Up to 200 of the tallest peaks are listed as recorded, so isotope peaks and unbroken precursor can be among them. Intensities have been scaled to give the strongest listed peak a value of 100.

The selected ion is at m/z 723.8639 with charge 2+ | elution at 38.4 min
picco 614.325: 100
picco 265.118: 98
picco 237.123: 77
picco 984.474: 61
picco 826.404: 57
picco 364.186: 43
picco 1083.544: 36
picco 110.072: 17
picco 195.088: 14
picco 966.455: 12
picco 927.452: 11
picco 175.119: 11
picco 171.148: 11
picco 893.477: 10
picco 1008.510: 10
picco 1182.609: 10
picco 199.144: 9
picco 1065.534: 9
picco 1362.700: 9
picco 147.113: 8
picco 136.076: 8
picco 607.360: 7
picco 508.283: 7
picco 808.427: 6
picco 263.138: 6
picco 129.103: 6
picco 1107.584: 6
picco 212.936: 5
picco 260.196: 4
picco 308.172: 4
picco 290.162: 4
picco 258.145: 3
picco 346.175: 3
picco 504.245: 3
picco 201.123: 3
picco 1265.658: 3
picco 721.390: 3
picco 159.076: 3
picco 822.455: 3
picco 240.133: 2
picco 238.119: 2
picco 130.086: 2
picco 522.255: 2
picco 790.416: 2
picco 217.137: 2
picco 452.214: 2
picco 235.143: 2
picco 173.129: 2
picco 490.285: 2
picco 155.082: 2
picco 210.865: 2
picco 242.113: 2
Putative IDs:
#1 TYVVGTPDPAAAER	confident
Mods: none; Chemical formula: C63H99N17O22; Calculated monoisotopic mass: 1445.7151 Da; Precursor mass error: -1.3 ppm; Share of listed intensity explained: 79%; Cleavages seen: 7 of 13; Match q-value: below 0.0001; Measured neutral mass: 1445.713 Da; Order not shown by the fragments: T1-Y2, P7-D8, P9-E13
Ion assignments: {"175.119": "y1", "614.325": "y6", "826.404": "y8", "927.452": "y9", "984.474": "y10", "1083.544": "y11", "1182.609": "y12", "265.118": "b2", "364.186": "b3", "966.455": "y10-H2O", "1065.534": "y11-H2O", "346.175": "b3-H2O", "237.123": "a2", "159.076": "internal GT", "171.148": "internal VV-CO", "199.144": "internal VV", "235.143": "internal YV-CO", "240.133": "internal PAA", "258.145": "internal VGT", "263.138": "internal YV", "452.214": "internal PDPAA", "136.076": "imm. Y"}

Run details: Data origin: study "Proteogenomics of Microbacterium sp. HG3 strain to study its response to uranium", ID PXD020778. The analysed material came from Microbacterium sp. Recorded for this sample: strain: HG3. Protein digestion was performed with trypsin. Analysis was carried out on Q Exactive HF.